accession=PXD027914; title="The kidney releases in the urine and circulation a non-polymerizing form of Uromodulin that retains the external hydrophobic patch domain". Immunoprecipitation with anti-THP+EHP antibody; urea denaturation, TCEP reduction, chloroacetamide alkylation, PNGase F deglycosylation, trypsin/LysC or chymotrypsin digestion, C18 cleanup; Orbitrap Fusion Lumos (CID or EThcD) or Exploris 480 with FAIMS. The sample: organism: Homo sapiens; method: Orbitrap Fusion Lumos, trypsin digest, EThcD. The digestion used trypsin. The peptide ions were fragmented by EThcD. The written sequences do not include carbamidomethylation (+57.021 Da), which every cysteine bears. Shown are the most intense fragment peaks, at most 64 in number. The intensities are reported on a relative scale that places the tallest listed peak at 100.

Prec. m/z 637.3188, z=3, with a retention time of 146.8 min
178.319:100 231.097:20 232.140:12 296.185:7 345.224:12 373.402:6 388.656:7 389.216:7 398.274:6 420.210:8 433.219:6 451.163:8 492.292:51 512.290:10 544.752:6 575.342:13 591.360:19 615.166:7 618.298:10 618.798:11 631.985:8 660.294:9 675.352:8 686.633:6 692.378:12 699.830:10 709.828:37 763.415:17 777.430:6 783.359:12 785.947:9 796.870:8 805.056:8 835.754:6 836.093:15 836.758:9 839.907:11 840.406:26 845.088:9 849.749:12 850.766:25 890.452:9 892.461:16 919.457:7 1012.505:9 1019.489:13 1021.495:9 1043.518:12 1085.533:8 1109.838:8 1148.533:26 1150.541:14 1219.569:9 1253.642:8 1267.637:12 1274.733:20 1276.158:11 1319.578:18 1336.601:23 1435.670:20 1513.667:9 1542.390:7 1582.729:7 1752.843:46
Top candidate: LGPLMYAEEEGEVFLGR
Assignment confidence: high, 99%
Calculated monoisotopic mass: 1908.9292 Da | Error: +2.8 ppm | Intensity explained: 47% | Cleavages seen: 12 of 16 | Precursor neutral mass: 1908.935 Da | Order not shown by the fragments: L1-L4, G11-E12
Matched peaks:
232.140: y2
345.224: y3
492.292: y4
591.360: y5
296.185: y5^2+
777.430: y7
389.216: y7^2+
618.298: y11^2+
699.830: y12^2+
575.342: z5
890.452: z8
1019.489: z9
1148.533: z10
1219.569: z11
1513.667: z13
512.290: b5
675.352: b6
1319.578: b12
398.274: c4
692.378: c6
763.415: c7
892.461: c8
1021.495: c9
1150.541: c10
1336.601: c12
1435.670: c13
1582.729: c14
1752.843: c16
618.798: y11^2+ iso1